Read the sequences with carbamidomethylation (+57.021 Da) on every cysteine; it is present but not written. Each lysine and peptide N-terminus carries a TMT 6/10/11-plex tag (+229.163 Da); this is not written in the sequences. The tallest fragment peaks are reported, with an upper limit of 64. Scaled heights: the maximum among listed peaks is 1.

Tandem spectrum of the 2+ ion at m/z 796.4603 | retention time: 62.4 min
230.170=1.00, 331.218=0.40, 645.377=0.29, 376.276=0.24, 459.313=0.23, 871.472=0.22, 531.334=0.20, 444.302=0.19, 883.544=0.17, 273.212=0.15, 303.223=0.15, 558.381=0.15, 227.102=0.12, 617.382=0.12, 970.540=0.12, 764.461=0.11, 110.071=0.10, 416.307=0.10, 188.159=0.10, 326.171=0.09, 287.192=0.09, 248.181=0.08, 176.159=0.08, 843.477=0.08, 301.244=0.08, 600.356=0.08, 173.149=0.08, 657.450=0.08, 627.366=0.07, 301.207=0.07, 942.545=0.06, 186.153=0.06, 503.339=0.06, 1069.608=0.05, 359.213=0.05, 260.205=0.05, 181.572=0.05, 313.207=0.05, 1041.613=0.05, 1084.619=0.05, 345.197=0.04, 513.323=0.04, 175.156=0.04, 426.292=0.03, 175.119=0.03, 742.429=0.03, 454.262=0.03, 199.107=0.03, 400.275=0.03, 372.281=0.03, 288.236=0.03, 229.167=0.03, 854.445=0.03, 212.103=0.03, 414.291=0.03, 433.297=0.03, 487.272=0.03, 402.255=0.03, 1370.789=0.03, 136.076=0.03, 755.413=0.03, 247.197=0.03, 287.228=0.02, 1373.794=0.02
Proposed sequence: TISNPEVVM[Oxidation]K
Assignment confidence: near certain
Mods: oxidation on M9
Formula: C64[13C]8H124N14[15N]2O21S
Calculated mass: 1590.9057 Da
Matched intensity: 70%
Bond coverage: 9 of 9
Protein's organism: Mus musculus
Peak identities: y1 376.276, b1 331.218, b2 444.302, b3 531.334, b4 645.377, b5 742.429, b6 871.472, b7 970.540, b8 1069.608, y2-64 459.313, y3-64 558.381, y4-64 657.450, y6-64 883.544, y8-64 1084.619, b2-18 426.292, b3-18 513.323, b4-18 627.366, b6-17 854.445, a1 303.223, a2 416.307, a3 503.339, a4 617.382, a6 843.477, a7 942.545, a8 1041.613, precursor-64(2+) 764.461, int(PEV) 326.171, intact tag 230.170

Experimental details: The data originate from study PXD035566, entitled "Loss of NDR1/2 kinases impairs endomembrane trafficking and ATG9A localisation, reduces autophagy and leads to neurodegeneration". The sample was taken from Mus musculus. Conditions of this sample: strain: C57BL/6J background; material: hippocampus; time: postnatal day 20; extract: total proteome (phospho-enrichment flow-through), high-pH reversed-phase fraction; tmt mix: 5 control and 5 Ndr1/2 double knockout hippocampi; fraction: high-pH fraction 4. For digestion, trypsin was used. The measurements used Orbitrap Eclipse as the mass spectrometer and HCD for fragmentation.